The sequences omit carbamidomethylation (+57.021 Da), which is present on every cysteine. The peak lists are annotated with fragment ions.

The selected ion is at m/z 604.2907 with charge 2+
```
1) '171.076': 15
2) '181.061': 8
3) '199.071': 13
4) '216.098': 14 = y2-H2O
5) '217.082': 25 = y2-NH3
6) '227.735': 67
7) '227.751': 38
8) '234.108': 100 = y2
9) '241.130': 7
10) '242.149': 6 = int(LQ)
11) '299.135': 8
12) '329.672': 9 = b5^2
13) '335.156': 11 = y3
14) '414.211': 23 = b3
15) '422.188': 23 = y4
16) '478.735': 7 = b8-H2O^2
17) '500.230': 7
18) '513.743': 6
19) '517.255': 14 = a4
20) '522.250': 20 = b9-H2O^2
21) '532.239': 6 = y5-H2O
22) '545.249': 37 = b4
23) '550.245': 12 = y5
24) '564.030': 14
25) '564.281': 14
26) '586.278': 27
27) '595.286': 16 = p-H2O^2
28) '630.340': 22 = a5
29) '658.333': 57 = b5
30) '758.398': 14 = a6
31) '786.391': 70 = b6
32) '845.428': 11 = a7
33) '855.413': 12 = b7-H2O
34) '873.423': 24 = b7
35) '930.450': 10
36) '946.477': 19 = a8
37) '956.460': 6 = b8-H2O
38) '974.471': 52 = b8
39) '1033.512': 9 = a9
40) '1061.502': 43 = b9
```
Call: REQMLQSTSQ
ID confidence: high
Could also be: n/a
Formula: C47H82N16O19S | Share of listed intensity explained: 74% | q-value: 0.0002 | Precursor neutral mass: 1206.567 Da

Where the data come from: Digested with trypsin. The spectra were recorded with HCD fragmentation.